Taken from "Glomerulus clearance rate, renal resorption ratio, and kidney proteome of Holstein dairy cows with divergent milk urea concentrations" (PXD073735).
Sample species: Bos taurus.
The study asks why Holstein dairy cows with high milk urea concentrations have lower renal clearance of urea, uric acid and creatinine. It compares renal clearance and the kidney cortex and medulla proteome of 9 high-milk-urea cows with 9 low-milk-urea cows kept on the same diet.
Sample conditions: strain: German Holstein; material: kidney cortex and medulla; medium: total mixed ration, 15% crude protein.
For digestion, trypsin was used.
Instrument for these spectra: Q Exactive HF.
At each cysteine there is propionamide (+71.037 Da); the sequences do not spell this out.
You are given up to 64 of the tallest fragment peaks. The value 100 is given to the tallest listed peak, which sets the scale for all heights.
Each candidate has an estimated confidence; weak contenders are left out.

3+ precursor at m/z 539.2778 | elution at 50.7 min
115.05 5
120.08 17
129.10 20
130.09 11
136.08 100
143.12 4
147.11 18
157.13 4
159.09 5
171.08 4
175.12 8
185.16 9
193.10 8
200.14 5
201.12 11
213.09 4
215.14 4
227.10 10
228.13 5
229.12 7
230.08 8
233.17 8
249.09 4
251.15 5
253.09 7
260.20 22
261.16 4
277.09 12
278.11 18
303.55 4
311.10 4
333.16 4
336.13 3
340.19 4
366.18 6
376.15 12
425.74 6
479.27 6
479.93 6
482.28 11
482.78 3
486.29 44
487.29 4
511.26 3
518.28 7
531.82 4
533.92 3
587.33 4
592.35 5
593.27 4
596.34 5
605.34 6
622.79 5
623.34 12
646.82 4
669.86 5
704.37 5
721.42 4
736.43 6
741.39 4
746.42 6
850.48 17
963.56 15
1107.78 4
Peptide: GGYM(+15.99)EVINLHPEIK (confidence 0.99)
PTMs: oxidation on M4
Error: +2.5 ppm
Matched intensity: 69%
Bond coverage: 11 of 13
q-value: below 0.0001
Protein: alanine transaminase (GPT2, E1BF40)
Protein positions: 415-428
Organism: Bos taurus
Order not fixed by the main ion series: P11-E12
Assigned peaks:
115.05,b2
129.10,y1-H2O
130.09,y1-NH3
136.08,Imm-Y
147.11,y1
200.14,internal IN-CO
201.12,internal EV-CO
227.10,internal PE
228.13,internal IN
229.12,internal EV
249.09,internal M(+15.99)E-CO
251.15,internal LH
260.20,y2
277.09,internal M(+15.99)E
278.11,b3
311.10,internal YM(+15.99)
340.19,internal PEI
376.15,internal M(+15.99)EV
425.74,y7(2+)
482.28,y8(2+)
486.29,y4
531.82,y9(2+)
587.33,y10-H2O(2+)
596.34,y10(2+)
605.34,y5-H2O
623.34,y5
669.86,y11(2+)
736.43,y6
850.48,y7
963.56,y8